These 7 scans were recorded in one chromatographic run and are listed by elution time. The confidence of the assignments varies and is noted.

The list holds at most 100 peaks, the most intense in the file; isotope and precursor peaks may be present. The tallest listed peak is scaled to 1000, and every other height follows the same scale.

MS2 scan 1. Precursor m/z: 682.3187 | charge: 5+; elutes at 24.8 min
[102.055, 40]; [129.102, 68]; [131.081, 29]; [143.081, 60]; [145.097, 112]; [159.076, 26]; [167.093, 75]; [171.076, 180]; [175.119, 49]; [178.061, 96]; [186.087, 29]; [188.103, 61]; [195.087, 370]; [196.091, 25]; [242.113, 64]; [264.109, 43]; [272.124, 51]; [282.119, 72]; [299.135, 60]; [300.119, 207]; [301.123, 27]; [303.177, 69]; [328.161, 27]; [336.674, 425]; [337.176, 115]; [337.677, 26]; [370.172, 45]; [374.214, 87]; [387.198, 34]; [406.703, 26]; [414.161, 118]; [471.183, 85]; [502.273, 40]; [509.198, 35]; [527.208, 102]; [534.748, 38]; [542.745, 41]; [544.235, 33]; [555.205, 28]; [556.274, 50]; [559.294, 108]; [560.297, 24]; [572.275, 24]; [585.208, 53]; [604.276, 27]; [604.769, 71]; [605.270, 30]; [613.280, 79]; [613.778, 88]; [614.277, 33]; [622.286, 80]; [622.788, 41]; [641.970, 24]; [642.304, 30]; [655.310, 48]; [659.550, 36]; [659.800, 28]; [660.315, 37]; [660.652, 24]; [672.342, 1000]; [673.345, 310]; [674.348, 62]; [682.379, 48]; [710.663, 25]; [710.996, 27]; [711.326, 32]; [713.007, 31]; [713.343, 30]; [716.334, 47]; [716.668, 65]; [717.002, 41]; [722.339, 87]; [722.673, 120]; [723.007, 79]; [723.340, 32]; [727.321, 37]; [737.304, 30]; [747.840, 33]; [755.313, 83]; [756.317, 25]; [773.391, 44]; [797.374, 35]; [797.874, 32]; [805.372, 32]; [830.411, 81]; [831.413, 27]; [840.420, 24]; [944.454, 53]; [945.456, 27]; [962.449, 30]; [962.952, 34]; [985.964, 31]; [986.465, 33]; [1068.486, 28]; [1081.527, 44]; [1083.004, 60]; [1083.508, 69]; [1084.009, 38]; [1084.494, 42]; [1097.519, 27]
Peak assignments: y7 (672.342), y7++ (336.674), b2 (195.087), y7 M+1 (673.345), internal-GEP[+15.9949] (300.119), internal-P[+15.9949]G (171.076), b23+++ M+1 (722.673), internal-P[+15.9949]GEN (414.161), y7++ M+1 (337.176), y6 (559.294), y13-NH3++ (613.778), b23+++ (722.339), y4 (374.214), internal-P[+15.9949]GENG (471.183), y9 (830.411), y13++ (622.286), b23+++ M+2 (723.007), y13-H2O++ (613.280), a2 (167.093), b3 (282.119), b23++ M+1 (1083.508), y3 (303.177), internal-QP[+15.9949] (242.113), y7 M+2 (674.348), internal-GQP[+15.9949] (299.135), b23++ (1083.004), internal-P[+15.9949]G-CO (143.081), y10 (944.454), internal-GTP[+15.9949] (272.124), y1 (175.119), y7-NH3 (655.310), internal-QP[+15.9949]GA (370.172), y8 (773.391), b3-H2O (264.109), b11++ (542.745), y13++ M+1 (622.788), y5 (502.273), immonium E (102.055), b23++ M+2 (1084.009), b15++ (727.321), b20++ M+1 (962.952), y8++ (387.198), y13-NH3++ M+1 (614.277), b17++ (805.372), b23+++ M+3 (723.340), b20++ (962.449), b20+++ M+1 (642.304), internal-GQ (186.087), internal-GT-CO (131.081), y10 M+1 (945.456), y7-NH3++ (328.161), internal-GEP[+15.9949] M+1 (301.123), y9 M+1 (831.413), y9-H2O++ (406.703), internal-GT (159.076), y7++ M+2 (337.677), b2 M+1 (196.091), b20+++ (641.970), y6 M+1 (560.297)
First choice: GHSGM[+15.9949]DGLKGQP[+15.9949]GAQGVKGEP[+15.9949]GAP[+15.9949]GENGTP[+15.9949]GQAGAR
Probability: 0.35
Next best: -

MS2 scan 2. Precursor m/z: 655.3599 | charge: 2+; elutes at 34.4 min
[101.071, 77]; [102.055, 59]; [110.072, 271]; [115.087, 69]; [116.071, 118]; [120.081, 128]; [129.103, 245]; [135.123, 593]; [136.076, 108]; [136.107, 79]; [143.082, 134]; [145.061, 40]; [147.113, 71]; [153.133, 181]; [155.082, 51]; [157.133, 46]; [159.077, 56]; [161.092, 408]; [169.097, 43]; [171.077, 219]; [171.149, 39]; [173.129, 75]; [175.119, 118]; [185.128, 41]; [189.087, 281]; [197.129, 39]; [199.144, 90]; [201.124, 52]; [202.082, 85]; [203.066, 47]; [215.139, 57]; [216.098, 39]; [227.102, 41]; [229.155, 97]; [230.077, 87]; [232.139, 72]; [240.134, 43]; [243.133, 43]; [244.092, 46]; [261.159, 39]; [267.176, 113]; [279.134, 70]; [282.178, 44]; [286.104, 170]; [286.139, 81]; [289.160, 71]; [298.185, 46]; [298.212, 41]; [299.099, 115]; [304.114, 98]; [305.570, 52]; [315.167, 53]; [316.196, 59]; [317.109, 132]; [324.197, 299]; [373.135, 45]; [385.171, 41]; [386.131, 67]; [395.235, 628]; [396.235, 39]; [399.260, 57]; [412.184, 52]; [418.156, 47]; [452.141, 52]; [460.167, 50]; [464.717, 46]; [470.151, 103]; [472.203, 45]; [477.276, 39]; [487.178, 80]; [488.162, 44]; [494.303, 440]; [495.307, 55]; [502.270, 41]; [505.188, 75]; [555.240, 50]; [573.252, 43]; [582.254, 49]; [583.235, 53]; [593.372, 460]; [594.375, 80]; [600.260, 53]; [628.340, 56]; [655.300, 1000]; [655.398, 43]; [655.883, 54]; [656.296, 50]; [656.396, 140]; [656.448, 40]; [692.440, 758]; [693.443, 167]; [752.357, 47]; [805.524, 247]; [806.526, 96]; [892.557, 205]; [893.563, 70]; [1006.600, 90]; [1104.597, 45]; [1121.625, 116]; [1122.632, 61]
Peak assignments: y7 (692.440), y4 (395.235), y1-H2O (135.123), y6 (593.372), y5 (494.303), a2 (161.092), y3 (324.197), b2 (189.087), y8 (805.524), b2-H2O (171.077), y9 (892.557), y1 (153.133), b3-H2O (286.104), y7 M+1 (693.443), internal-SDN (317.109), y11 (1121.625), internal-SDN-H2O (299.099), y2 (267.176), b3 (304.114), y8 M+1 (806.526), y10 (1006.600), internal-VV (199.144), internal-DN (230.077), internal-NS (202.082), b5-H2O (487.178), y6 M+1 (594.375), y1-NH3 (136.107), internal-SI-CO (173.129), b5 (505.188), y9 M+1 (893.563), y11 M+1 (1122.632), internal-SIVV (399.260), y5 M+1 (495.307), b6-H2O (600.260), internal-NSI (315.167), internal-SI (201.124), internal-SD (203.066), b4 (418.156), y11-NH3 (1104.597), b5-NH3 (488.162), internal-VVV (298.212), y4 M+1 (396.235), y5-NH3 (477.276), internal-VV-CO (171.149)
First choice: TSDNSIVVVAGNK[+6.0201]
Probability: 0.99
Next best: -
PTMs: a heavy SILAC label on K13

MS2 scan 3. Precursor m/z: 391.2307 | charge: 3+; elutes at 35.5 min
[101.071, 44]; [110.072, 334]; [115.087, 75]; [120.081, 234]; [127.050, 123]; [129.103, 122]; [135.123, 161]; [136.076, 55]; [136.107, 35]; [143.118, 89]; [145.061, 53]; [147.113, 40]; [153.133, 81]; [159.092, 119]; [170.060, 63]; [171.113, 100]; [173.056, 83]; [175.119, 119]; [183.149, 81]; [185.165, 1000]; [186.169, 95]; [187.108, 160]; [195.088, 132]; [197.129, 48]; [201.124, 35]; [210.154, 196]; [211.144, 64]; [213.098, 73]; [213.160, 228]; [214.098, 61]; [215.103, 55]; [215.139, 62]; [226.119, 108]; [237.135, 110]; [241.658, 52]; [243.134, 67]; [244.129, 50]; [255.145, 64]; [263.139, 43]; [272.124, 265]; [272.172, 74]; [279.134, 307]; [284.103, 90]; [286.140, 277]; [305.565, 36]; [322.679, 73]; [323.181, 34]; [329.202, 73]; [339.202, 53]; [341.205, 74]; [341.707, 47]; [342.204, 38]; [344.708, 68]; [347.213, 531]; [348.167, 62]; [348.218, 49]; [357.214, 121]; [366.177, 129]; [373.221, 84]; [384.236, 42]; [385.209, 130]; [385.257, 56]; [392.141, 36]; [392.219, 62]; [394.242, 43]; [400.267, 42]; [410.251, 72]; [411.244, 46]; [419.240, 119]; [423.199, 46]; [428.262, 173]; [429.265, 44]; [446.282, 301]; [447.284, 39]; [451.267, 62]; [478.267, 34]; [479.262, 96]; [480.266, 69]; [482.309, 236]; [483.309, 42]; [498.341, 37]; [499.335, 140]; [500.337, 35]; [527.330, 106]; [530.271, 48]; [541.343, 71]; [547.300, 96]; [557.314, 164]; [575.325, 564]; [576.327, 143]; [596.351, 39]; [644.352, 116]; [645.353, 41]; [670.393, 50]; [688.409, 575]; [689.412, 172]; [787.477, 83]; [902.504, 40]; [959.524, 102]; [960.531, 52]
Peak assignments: a2 (185.165), y6 (688.409), y5 (575.325), y3 (347.213), immonium H (110.072), y4 (446.282), internal-LGD (286.140), internal-GDV (272.124), b2 (213.160), y2 (210.154), y6 M+1 (689.412), y5-H2O (557.314), y1-H2O (135.123), internal-DV-CO (187.108), y5 M+1 (576.327), internal-HG (195.088), b4 (385.209), internal-EVH (366.177), a4 (357.214), internal-VH (237.135), y9 (959.524), internal-LG (171.113), internal-IEVH (479.262), a2 M+1 (186.169), internal-LG-CO (143.118), y7 (787.477), internal-GD (173.056), y1 (153.133), y3-H2O (329.202), y6++ (344.708), internal-IE (243.134), internal-IE-CO (215.139), internal-EVH-H2O (348.167), internal-DV (215.103), internal-GD-CO (145.061), y9 M+1 (960.531), y6-H2O (670.393), y3 M+1 (348.218), internal-EVHG (423.199), y7++ (394.242), y8 (902.504), y4 M+1 (447.284), internal-VIE (342.204), y1-NH3 (136.107)
First choice: VLGDVIEVHGK[+6.0201]
Probability: 0.99
Next best: -
PTMs: a heavy SILAC label on K11

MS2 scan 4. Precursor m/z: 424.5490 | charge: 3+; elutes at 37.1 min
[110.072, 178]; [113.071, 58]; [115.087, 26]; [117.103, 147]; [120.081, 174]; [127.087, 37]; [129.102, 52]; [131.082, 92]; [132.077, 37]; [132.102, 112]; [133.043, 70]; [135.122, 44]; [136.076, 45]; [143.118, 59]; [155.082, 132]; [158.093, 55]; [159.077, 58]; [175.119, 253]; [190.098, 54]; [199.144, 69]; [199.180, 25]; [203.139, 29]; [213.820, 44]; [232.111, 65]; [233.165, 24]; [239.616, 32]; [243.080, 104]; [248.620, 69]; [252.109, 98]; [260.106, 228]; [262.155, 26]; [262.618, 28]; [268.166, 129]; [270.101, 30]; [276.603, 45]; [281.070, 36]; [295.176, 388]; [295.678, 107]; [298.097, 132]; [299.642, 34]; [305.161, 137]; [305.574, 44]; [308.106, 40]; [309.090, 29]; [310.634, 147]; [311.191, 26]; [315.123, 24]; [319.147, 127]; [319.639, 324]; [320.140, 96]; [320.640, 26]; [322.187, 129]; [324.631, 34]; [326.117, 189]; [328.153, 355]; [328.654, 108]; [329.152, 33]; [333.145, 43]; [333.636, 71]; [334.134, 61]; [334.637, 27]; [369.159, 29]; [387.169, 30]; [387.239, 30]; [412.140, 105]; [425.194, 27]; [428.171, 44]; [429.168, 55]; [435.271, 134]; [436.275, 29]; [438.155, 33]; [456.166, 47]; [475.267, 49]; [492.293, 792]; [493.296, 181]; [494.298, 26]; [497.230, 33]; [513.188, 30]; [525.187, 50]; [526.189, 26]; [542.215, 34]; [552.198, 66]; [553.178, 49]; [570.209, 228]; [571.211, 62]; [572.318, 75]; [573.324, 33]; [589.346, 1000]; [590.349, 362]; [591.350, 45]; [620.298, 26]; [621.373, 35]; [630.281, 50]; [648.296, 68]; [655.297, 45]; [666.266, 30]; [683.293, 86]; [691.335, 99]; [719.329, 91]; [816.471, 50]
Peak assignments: y5 (589.346), y4 (492.293), y5++ (295.176), y5 M+1 (590.349), y1 (175.119), b5 (570.209), y4 M+1 (493.296), immonium H (110.072), immonium F (120.081), y2-NH3 (305.161), y3 (435.271), internal-C[+57.0215]H (298.097), internal-PG (155.082), internal-LPG (268.166), y2 (322.187), y5++ M+1 (295.678), internal-C[+57.0215]HN (412.140), internal-HN (252.109), a2 (131.082), b6 (683.293), y5-NH3 (572.318), b6-NH3++ (333.636), immonium C(cam) (133.043), b5-H2O (552.198), b5 M+1 (571.211), b6-NH3++ M+1 (334.134), b2 (159.077), y1-NH3 (158.093), y7 (816.471), y4-NH3 (475.267), b5-NH3 (553.178), b4 (456.166), y5 M+2 (591.350), b5-H2O++ (276.603), a6 (655.297), a4 (428.171), b6-H2O++ (333.145), internal-PG-CO (127.087), a5 (542.215), b4-H2O (438.155), y5-NH3 M+1 (573.324), b6-NH3 (666.266), internal-TC[+57.0215]HN (513.188), internal-C[+57.0215]H-CO (270.101), y3 M+1 (436.275), b6-NH3++ M+2 (334.637), y4 M+2 (494.298)
First choice: GTC[+57.0215]HNLPGLFR
Probability: 0.99
Next best: -
PTMs: carbamidomethylation on C3; Cleavage: one end was not made by the enzyme

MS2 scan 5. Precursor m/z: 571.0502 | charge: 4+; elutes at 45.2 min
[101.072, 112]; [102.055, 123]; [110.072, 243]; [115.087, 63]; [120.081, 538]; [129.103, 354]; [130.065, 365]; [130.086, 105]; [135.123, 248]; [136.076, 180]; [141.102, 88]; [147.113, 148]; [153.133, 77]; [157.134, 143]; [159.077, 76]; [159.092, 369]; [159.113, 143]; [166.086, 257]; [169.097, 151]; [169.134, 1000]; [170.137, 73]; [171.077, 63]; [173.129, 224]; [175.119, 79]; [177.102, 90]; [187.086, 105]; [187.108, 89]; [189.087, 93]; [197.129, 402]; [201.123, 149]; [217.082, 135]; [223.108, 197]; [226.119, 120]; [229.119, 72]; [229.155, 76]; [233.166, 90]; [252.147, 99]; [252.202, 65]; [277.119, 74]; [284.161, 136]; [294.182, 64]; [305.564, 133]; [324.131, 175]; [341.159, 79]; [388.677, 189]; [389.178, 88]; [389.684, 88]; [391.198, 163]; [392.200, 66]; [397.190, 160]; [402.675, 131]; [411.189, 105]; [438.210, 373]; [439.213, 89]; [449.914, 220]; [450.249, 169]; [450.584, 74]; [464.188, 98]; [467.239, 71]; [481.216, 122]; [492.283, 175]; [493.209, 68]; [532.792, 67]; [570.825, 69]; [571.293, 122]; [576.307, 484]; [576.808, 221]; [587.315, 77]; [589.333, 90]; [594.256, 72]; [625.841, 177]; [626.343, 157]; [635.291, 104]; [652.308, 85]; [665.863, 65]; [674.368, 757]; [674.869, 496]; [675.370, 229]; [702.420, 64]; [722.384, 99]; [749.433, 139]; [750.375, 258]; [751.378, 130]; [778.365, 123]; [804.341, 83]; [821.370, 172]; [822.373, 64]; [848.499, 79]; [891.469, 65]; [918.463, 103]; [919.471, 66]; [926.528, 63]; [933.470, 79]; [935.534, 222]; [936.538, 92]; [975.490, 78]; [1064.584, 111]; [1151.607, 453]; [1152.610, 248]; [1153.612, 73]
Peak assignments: y12++ (674.368), immonium F (120.081), y12++ M+1 (674.869), y10++ (576.307), y10 (1151.607), immonium W (159.092), y1-H2O (129.103), y10 M+1 (1152.610), immonium H (110.072), y12++ M+2 (675.370), y8 (935.534), y10++ M+1 (576.808), y12+++ (449.914), y11++ (625.841), b3 (324.131), y4 (492.283), b7 (821.370), y12+++ M+1 (450.249), y11++ M+1 (626.343), y1 (147.113), y6 (749.433), internal-PVS (284.161), b7-NH3++ (402.675), immonium E (102.055), b4 (481.216), y9 (1064.584), y1-NH3 (130.086), b7++ (411.189), b6 (635.291), b4-NH3 (464.188), y8 M+1 (936.538), b7-NH3 (804.341), y7 (848.499), internal-PGW (341.159), a2 (159.077), y12+++ M+2 (450.584), y10 M+2 (1153.612), y9++ (532.792), y2 (294.182), b7 M+1 (822.373)
First choice: DAHR[+0.9840]PGWLPVSESVTRPTFK
Probability: 0.90
Next best: -
PTMs: citrullination on R4

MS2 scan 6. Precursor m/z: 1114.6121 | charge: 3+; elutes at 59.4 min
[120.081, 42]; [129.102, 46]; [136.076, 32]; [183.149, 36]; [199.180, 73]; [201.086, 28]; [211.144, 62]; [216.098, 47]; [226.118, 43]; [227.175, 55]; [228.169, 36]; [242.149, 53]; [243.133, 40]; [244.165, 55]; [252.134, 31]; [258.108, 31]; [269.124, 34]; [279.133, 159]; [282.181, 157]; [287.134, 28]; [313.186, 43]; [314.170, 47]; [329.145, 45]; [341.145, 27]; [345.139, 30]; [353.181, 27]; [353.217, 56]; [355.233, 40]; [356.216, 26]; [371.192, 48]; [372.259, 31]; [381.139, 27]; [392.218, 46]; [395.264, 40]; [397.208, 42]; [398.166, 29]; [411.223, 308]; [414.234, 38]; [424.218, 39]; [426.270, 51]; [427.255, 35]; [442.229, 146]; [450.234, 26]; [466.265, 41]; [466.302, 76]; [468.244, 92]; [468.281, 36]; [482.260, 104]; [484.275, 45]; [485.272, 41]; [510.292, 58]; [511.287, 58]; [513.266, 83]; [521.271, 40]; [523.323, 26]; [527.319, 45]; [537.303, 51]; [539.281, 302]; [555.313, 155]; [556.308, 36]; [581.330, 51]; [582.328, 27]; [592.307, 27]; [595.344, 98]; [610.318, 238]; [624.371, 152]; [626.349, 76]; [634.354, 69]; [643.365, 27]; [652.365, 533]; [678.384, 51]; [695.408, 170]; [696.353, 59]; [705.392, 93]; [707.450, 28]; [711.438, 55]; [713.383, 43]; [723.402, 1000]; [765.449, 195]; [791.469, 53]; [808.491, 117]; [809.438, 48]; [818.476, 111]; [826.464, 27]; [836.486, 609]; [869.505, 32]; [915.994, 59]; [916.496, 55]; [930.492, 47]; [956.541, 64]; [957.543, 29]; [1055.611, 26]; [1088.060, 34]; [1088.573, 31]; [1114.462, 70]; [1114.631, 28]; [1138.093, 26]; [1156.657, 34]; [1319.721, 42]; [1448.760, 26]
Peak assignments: a2 (199.180), y9 (956.541), y17++ (915.994), y2 (244.165), b2 (227.175), y17++ M+1 (916.496), y6 (711.438), y1-H2O (129.102), y12 (1319.721), y3-NH3 (355.233), y11 (1156.657), y21++ (1088.060), y8 (869.505), immonium Y (136.076), y3 (372.259), y9 M+1 (957.543), b3 (356.216), y10 (1055.611), y13 (1448.760)
First choice: IIERAELIQVTAGDPATLEYTVSGTPELKPK at M+2
Probability: 0.90
Next best: -
PTMs: none

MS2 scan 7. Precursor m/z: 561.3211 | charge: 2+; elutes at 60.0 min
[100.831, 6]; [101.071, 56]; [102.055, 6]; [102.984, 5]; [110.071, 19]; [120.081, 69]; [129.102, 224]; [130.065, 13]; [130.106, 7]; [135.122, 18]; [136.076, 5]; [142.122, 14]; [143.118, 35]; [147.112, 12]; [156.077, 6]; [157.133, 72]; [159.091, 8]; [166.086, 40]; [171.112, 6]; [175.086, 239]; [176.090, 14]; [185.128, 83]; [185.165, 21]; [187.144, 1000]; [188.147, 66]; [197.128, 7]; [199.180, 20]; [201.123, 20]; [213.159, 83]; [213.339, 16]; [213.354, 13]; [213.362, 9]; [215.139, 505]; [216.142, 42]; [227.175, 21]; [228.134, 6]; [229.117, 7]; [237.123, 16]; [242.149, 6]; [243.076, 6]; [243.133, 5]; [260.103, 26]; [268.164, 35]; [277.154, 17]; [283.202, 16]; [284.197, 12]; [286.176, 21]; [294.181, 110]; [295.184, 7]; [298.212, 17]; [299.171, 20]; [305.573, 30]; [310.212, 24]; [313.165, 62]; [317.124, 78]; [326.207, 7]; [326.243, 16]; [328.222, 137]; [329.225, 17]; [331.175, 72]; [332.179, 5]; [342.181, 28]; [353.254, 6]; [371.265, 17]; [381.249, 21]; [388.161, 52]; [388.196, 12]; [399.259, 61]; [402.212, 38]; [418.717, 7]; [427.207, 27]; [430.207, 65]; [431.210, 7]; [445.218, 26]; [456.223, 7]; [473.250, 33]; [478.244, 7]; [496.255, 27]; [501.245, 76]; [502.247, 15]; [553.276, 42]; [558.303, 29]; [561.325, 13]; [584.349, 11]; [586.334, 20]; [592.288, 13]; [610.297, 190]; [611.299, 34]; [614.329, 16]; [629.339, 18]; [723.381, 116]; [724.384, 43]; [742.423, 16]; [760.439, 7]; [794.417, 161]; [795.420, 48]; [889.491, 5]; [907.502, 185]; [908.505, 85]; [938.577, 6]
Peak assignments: no ion series assigned
First choice: no reliable match

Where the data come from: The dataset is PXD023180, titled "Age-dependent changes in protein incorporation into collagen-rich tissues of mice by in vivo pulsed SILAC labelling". The material is from Mus musculus. Male mice were fed a heavy-lysine SILAC diet for 3-week pulses at different ages (weaning to 7 weeks, with or without a 3-week light chase; 12–15 weeks; 42–45 weeks). The study measured new protein incorporation into cartilage, bone, skin and plasma to follow proteome turnover during skeletal growth and ageing. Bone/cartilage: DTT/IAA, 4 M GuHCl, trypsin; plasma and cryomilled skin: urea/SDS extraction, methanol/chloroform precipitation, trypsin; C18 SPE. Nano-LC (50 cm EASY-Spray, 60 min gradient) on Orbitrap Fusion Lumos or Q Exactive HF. Sample details: treatment: pulsed SILAC heavy lysine diet. Proteolysis was carried out with trypsin. The technique used to fragment the peptides was HCD.